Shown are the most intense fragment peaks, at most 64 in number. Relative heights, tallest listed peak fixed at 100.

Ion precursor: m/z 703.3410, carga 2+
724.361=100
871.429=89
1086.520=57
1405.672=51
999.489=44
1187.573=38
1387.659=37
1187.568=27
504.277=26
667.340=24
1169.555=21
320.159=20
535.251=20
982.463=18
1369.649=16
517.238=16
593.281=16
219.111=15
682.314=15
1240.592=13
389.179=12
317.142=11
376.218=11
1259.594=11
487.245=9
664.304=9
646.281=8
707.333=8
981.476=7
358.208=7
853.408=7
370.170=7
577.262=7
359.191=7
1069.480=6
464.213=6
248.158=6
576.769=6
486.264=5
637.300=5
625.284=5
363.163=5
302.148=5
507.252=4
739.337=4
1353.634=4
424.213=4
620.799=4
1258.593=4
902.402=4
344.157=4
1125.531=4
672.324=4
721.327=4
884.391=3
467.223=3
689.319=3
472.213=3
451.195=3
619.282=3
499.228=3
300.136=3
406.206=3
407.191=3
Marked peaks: 248.16 [y2], 376.22 [y3], 504.28 [y4], 667.34 [y5], 724.36 [y6], 871.43 [y7], 999.49 [y8], 1086.52 [y9], 1187.57 [y10], 1258.59 [y11], 219.11 [b2], 320.16 [b3], 407.19 [b4], 535.25 [b5], 682.31 [b6], 739.34 [b7], 902.40 [b8], 358.21 [y3-H2O], 359.19 [y3-NH3], 486.26 [y4-H2O], 487.25 [y4-NH3], 707.33 [y6-NH3], 981.48 [y8-H2O], 982.46 [y8-NH3], 1169.56 [y10-H2O], 1240.59 [y11-H2O], 620.80 [y11-H2O²⁺], 302.15 [b3-H2O], 389.18 [b4-H2O], 517.24 [b5-H2O], 664.30 [b6-H2O], 721.33 [b7-H2O], 884.39 [b8-H2O], 507.25 [a5], 1405.67 [precursor], 317.14 [int. TSQ], 363.16 [int. SQF], 464.21 [int. TSQF]
Leading candidate: FATSQFGYQQTK (99%)
Mods: none; Elemental formula: C64H92N16O20; Monoisotopic mass: 1404.6674 Da; Mass error: +0.0 ppm; Intensity explained: 76%; Specificity: one end was not made by the enzyme

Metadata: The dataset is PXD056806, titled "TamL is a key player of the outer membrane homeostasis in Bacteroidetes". Derived from Flavobacterium johnsoniae. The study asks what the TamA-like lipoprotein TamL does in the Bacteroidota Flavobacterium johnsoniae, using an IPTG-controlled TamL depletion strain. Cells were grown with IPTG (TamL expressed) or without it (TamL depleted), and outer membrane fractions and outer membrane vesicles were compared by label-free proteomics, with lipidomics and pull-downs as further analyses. Sample details: medium: CYE medium. Cleavage enzyme: trypsin. Data acquired on timsTOF Pro.